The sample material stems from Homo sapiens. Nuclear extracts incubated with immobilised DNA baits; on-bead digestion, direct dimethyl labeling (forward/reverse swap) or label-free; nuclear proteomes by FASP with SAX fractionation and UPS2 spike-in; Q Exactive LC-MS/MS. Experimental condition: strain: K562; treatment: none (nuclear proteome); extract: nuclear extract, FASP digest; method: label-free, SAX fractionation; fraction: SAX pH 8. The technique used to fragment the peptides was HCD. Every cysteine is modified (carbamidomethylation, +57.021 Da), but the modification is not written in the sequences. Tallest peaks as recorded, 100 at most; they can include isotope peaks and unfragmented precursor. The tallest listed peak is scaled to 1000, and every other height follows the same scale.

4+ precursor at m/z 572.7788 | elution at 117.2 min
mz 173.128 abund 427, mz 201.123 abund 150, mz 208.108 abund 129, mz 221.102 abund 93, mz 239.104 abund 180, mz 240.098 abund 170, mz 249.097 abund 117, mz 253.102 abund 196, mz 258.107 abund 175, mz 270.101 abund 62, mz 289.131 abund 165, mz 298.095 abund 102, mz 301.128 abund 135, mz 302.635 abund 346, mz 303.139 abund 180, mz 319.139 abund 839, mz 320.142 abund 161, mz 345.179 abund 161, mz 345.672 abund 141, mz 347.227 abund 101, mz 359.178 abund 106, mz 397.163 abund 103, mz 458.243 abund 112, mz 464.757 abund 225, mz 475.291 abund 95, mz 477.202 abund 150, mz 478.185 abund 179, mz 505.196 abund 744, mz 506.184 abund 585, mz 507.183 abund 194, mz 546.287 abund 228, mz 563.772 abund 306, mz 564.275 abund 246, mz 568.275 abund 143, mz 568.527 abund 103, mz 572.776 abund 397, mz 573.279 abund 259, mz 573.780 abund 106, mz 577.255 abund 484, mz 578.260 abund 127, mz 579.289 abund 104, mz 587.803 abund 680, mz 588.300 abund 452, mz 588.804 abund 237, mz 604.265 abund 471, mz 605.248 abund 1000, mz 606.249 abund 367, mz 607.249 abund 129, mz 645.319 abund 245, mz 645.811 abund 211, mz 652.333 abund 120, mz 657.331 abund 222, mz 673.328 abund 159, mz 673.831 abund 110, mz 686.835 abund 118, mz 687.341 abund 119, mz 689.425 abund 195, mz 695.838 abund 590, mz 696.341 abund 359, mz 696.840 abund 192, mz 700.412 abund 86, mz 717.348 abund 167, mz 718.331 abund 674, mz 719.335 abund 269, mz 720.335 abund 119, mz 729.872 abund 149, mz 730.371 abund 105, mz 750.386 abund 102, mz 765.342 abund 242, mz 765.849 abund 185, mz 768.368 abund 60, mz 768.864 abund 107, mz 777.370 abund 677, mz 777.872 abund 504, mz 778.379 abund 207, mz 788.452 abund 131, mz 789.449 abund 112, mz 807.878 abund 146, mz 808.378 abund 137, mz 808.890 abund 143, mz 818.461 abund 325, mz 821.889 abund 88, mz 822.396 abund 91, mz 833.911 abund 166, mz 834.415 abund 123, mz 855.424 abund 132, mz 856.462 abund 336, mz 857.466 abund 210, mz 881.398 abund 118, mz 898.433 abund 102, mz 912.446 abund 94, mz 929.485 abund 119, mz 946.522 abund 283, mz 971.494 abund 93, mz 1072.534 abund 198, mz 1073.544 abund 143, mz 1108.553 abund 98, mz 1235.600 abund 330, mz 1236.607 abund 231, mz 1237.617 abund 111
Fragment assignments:
319.139	y2 +HY
657.331	y5 +PLQ
855.424	y7 +PT
587.803	y9²⁺ +YR
645.319	y10²⁺ +D
695.838	y11²⁺ +T
777.370	y12²⁺ +Y
833.911	y13²⁺ +I
898.433	b7
717.348	b11²⁺
301.128	y2-H2O
579.289	y9-NH3²⁺
686.835	y11-H2O²⁺
687.341	y11-NH3²⁺
768.368	y12-H2O²⁺
768.864	y12-NH3²⁺
208.108	b2-H2O
505.196	b4-H2O
506.184	b4-NH3
253.102	b4-H2O²⁺
604.265	b5-H2O
605.248	b5-NH3
302.635	b5-H2O²⁺
718.331	b6-NH3
359.178	b6-H2O²⁺
881.398	b7-NH3
807.878	b13-NH3²⁺
912.446	b15-H2O²⁺
568.275	precursor-H2O⁴⁺
568.527	precursor-NH3⁴⁺
572.776	precursor⁴⁺
270.101	int. CH-CO
298.095	int. CH
397.163	int. CHV
303.139	b5-H2O²⁺ 13C
320.142	y2 13C
507.183	b4-NH3 13C
588.300	y9²⁺ 13C
588.804	y9²⁺ 13C2
606.249	b5-NH3 13C
607.249	b5-NH3 13C2
696.341	y11²⁺ 13C
696.840	y11²⁺ 13C2
719.335	b6-NH3 13C
720.335	b6-NH3 13C2
777.872	y12²⁺ 13C
778.379	y12²⁺ 13C2
808.378	b13-NH3²⁺ 13C
834.415	y13²⁺ 13C
Hits:
1. QPCHVIYTDYRPTPLQHY | 90%
Elemental formula: C104H150N28O29S
Calculated monoisotopic mass: 2287.0844 Da
Precursor error: +0.7 ppm
Explained intensity: 60%
Bonds covered: 8 of 17
Residues the ladder does not order: Q1-V5, Y10-R11, P12-T13, P14-Q16, H17-Y18